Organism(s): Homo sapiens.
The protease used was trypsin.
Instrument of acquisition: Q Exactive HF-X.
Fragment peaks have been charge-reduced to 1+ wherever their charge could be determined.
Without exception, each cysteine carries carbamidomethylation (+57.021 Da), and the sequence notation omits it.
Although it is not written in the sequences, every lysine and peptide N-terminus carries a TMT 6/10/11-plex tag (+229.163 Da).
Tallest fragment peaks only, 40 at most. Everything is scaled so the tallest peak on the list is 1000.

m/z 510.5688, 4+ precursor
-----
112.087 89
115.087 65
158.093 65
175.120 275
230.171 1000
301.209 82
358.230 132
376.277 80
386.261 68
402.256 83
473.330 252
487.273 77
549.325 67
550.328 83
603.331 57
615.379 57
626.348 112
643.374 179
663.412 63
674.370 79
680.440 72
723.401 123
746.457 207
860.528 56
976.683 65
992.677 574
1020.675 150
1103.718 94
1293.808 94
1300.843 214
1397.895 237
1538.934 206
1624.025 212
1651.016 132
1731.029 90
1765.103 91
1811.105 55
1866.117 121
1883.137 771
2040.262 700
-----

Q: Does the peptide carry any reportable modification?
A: No modification to report.

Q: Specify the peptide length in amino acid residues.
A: A total of 13 residues.

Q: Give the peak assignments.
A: y1 (175.12), y6 (746.46), y7 (1103.72), b1 (358.23), b2 (487.27), b3 (643.37), b7 (1293.81), b10 (1651.02), y1-NH3 (158.09), b3-NH3 (626.35), b4-NH3 (723.40), a3 (615.38), imm. R-NH3 (112.09), tag ion (230.17)

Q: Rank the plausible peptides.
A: QERPPVKPFILTR
Certainty: near certain, 99%

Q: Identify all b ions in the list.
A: b1, b2, b3, b7 and b10.

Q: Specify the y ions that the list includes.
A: y1, y6 and y7.